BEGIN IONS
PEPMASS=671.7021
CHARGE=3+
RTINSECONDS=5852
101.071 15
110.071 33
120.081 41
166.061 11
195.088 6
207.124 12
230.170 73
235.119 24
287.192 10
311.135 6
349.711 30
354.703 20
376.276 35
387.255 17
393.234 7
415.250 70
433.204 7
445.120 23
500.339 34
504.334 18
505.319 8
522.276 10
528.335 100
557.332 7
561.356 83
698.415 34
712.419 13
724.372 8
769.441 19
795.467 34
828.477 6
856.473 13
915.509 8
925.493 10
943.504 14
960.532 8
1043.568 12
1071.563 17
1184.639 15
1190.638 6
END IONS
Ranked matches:
1. [+229.1629]-GQLPSGSSQFPHGQK[+229.1629] (prob. 99%)
Modifications: a TMT 6/10/11-plex tag on the N-terminus and a TMT 6/10/11-plex tag on K15 | Matched intensity: 85% | Bonds covered: 13 of 14 | Measured neutral mass: 2012.084 Da
Peak assignments:
376.276 → y_1 +K[+229.1629]
504.334 → y_2 +Q
561.356 → y_3 +G
698.415 → y_4 +H
349.711 → y_4++
795.467 → y_5 +P
287.192 → b_1 +[+229.1629]-G
415.250 → b_2 +Q
528.335 → b_3 +L
712.419 → b_5 +PS
769.441 → b_6 +G
856.473 → b_7 +S
943.504 → b_8 +S
1071.563 → b_9 +Q
925.493 → b_8-H2O
387.255 → a_2
500.339 → a_3
828.477 → a_7
915.509 → a_8
1043.568 → a_9
195.088 → HG internal
207.124 → PH-CO internal
235.119 → PH internal
101.071 → imm(Q)
110.071 → imm(H)
120.081 → imm(F)
230.170 → tag ion

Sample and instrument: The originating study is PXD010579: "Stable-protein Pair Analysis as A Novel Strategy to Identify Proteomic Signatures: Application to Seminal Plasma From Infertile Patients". Sample from Homo sapiens. Experimental condition: material: seminal plasma. Digestion enzyme: trypsin. Instrument used: LTQ Orbitrap Velos. Fragmentation used: HCD.